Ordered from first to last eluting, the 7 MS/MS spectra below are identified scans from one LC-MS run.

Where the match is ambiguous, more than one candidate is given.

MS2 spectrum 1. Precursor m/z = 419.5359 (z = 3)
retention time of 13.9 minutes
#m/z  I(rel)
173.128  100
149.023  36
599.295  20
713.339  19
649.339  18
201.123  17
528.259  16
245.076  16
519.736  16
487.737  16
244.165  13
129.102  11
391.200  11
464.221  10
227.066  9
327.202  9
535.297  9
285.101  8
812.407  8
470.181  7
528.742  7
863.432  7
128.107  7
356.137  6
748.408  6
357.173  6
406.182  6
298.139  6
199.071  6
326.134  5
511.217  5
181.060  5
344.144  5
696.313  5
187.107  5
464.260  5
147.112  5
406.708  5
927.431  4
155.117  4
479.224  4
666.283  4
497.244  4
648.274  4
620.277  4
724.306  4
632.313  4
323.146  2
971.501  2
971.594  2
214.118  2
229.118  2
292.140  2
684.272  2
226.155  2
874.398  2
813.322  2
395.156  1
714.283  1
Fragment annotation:
ion	m/z
y1-H2O	129.102
y1	147.112
a2	173.128
b2	201.123
int. VN	214.118
y2-H2O	226.155
int. ED-H2O	227.066
int. VE	229.118
y2	244.165
int. ED	245.076
int. HM(+15.99)	285.101
int. NAH	323.146
int. VED-H2O	326.134
y3-CH4SO	327.202
int. VED	344.144
int. AHM(+15.99)	356.137
y6^2	357.173
y3	391.200
y7^2	406.708
y8^2	464.221
y4-CH4SO	464.260
int. NAHM(+15.99)	470.181
y9-H2O^2	519.736
y4	528.259
y9^2	528.742
y5-CH4SO	535.297
y5	599.295
y6-CH4SO	649.339
y6-NH3	696.313
y6	713.339
y7-CH4SO	748.408
y7	812.407
y8-CH4SO	863.432
y8	927.431
Candidates:
* TVEDVNAHM(+15.99)PK (0.99)
Theoretical neutral mass: 1255.5867 Da; Bond coverage: 9 of 10; From protein: Pyruvate-flavodoxin oxidoreductase 4 (SS50377_12070, K7R8N0); Measured neutral mass: 1255.586 Da; Residues the ladder does not order: T1-V2

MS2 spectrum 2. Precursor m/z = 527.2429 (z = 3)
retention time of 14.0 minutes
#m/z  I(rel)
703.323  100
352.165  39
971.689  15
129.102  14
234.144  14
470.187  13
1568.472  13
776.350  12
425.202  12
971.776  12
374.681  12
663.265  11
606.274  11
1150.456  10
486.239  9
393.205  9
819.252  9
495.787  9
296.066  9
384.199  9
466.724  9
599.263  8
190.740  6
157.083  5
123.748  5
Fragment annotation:
ion	m/z
y1-H2O	129.102
y2	234.144
y6^2	352.165
int. PEQD	470.187
b5-CH4SO	599.263
y5	606.274
b5	663.265
y6	703.323
b6	776.350
Candidates:
* M(+15.99)EEKEITPEQDSK (0.90)
Theoretical neutral mass: 1578.7083 Da; Bond coverage: 5 of 12; From protein: Elongation factor 2 (SS50377_15477, V6LIQ4); Measured neutral mass: 1578.707 Da; Residues the ladder does not order: M1-E5, E9-D11, S12-K13

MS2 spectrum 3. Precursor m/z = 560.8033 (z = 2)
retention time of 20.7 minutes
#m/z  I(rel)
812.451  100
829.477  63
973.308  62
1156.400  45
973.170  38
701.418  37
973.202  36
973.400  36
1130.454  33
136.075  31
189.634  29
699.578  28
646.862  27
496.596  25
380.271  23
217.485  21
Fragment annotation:
ion	m/z
Imm-Y	136.075
y6	701.418
y7-NH3	812.451
y7	829.477
Candidates:
* YQQALQELK (0.90)
Theoretical neutral mass: 1119.5924 Da; Bond coverage: 2 of 8; From protein: Flagellar associated protein (SS50377_12676, V6LRH8); Measured neutral mass: 1119.592 Da; Residues the ladder does not order: Y1-Q2, A4-K9

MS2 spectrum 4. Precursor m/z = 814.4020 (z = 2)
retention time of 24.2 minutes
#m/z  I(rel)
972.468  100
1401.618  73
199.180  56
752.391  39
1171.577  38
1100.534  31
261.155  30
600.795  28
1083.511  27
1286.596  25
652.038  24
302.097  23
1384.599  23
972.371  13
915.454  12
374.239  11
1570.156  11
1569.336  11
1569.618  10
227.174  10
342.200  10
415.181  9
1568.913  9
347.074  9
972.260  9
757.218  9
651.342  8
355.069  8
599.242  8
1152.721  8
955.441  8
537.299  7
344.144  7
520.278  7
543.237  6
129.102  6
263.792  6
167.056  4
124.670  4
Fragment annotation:
ion	m/z
y1-H2O	129.102
a2	199.180
b2	227.174
y2	261.155
int. DDA	302.097
b3	342.200
int. IDD	344.144
y3	374.239
int. IDDA	415.181
y4-NH3	520.278
y4	537.299
y5	651.342
y6	752.391
y7	915.454
y8-NH3	955.441
y8	972.468
y9-NH3	1083.511
y9	1100.534
y10	1171.577
y11	1286.596
y12-NH3	1384.599
y12	1401.618
Candidates:
* LIDDAQGYTNYINK (0.99)
Theoretical neutral mass: 1626.7890 Da; Bond coverage: 11 of 13; From protein: Glycogen debranching enzyme (SS50377_13803, V6LPQ1); Measured neutral mass: 1626.789 Da; Residues the ladder does not order: N13-K14

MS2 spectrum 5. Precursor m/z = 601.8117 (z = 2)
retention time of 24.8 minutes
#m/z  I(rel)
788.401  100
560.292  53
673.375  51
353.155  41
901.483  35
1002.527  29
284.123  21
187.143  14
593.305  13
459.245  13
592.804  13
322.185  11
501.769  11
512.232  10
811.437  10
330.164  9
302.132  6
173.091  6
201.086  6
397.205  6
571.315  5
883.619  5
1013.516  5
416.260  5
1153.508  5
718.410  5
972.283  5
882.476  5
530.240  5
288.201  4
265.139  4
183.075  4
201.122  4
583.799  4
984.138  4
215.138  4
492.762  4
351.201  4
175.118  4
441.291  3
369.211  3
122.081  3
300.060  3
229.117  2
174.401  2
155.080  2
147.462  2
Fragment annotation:
ion	m/z
a2	173.091
y1	175.118
b2-H2O	183.075
int. TL-CO	187.143
b2	201.086
int. LD-CO	201.122
int. TL	215.138
int. LD	229.117
b3-H2O	284.123
b3	302.132
y2	322.185
int. TLD	330.164
b4-H2O	397.205
y3	459.245
y8-H2O^2	492.762
y8^2	501.769
b5-H2O	512.232
b5	530.240
y4	560.292
parent-H2O^2	592.804
parent-H2O^2 M+1	593.305
y5	673.375
y6	788.401
y7	901.483
y8	1002.527
Candidates:
* EATLDITHFR (0.99)
Theoretical neutral mass: 1201.6091 Da; Bond coverage: 8 of 9; From protein: Alanine--tRNA ligase (SS50377_12389, V6LRW9); Measured neutral mass: 1201.609 Da; Residues the ladder does not order: E1-A2

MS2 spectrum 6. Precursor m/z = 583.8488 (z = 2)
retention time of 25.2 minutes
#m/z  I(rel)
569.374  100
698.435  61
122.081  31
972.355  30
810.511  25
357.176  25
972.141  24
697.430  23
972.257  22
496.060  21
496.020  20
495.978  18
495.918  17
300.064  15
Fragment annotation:
ion	m/z
b3	357.176
y5	569.374
y6	697.430
y7	810.511
Candidates:
* LDQIQPIIAR (0.90)
Theoretical neutral mass: 1165.6819 Da; Bond coverage: 3 of 9; From protein: KOW domain-containing protein (SS50377_18443, V6LEL1); Measured neutral mass: 1165.683 Da; Residues the ladder does not order: L1-Q3, P6-R10

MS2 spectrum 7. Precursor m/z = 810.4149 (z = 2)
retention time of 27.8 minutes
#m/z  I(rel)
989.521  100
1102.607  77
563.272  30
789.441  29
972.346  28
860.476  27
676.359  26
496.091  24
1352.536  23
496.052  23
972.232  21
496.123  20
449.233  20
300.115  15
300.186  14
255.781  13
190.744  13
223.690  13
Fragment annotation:
ion	m/z
y4	449.233
y5	563.272
y6	676.359
y7	789.441
y8	860.476
y9	989.521
y10	1102.607
Candidates:
* ASSGNTIEAILNSQSK (0.90)
Theoretical neutral mass: 1618.8162 Da; Bond coverage: 7 of 15; From protein: Heat shock protein 70 (SS50377_16516, V6LGV5); Measured neutral mass: 1618.815 Da; Residues the ladder does not order: A1-T6, S13-K16

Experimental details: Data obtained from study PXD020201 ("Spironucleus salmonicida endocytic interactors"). This one is from Spironucleus salmonicida. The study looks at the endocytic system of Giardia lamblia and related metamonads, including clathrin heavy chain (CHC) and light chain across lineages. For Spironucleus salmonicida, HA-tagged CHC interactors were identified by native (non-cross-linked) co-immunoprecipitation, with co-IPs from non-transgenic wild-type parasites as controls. Native anti-HA co-immunoprecipitation from wild-type and HA-CHC transgenic S. salmonicida trophozoites without cross-linking; SDS-PAGE, Instant blue staining, in-gel trypsin digestion; label-free LC-MS/MS on Orbitrap Fusion Lumos; Scaffold spectral-count filtering. Sample conditions: extract: native anti-HA co-immunoprecipitation eluate. Protein cleavage by trypsin. Mass spectrometer: Orbitrap Fusion Lumos.